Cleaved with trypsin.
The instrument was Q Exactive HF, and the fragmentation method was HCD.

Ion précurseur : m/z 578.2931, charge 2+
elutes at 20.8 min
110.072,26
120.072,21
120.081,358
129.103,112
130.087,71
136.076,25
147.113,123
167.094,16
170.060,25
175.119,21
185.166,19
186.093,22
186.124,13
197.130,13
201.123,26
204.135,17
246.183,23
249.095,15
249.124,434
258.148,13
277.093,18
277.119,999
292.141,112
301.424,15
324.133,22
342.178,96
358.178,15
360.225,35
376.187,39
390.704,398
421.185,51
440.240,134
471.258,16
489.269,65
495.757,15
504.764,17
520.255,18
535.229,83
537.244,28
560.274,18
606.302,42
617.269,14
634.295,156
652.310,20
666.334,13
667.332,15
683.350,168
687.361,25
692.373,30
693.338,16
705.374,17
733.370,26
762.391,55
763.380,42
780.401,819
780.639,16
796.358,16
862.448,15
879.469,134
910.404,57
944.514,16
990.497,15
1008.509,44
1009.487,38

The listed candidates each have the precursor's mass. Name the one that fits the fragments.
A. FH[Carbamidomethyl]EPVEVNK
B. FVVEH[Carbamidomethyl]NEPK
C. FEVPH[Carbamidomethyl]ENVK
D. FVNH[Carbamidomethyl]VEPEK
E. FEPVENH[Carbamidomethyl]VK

Which one? C, FEVPH[Carbamidomethyl]ENVK.

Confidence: 90%
Interpreted peaks:
mz,ion
110.07,H immonium
120.08,F immonium
129.10,y1-H2O
130.09,y1-NH3
147.11,y1
197.13,int. VP
246.18,y2
249.12,a2
277.12,b2
292.14,int. PH[Carbamidomethyl]
324.13,int. H[Carbamidomethyl]E
342.18,y5(2+)
358.18,b3-H2O
360.23,y3
376.19,b3
390.70,y6(2+)
421.19,int. PH[Carbamidomethyl]E
440.24,y7(2+)
471.26,y4-H2O
489.27,y4
495.76,y8-H2O(2+)
504.76,y8(2+)
520.26,int. EVPH[Carbamidomethyl]
535.23,int. PH[Carbamidomethyl]EN
537.24,int. H[Carbamidomethyl]ENV
634.30,int. PH[Carbamidomethyl]ENV
683.35,y5
762.39,y6-H2O
763.38,y6-NH3
780.40,y6
796.36,b6
862.45,y7-NH3
879.47,y7
910.40,b7
990.50,y8-H2O
1008.51,y8
1009.49,b8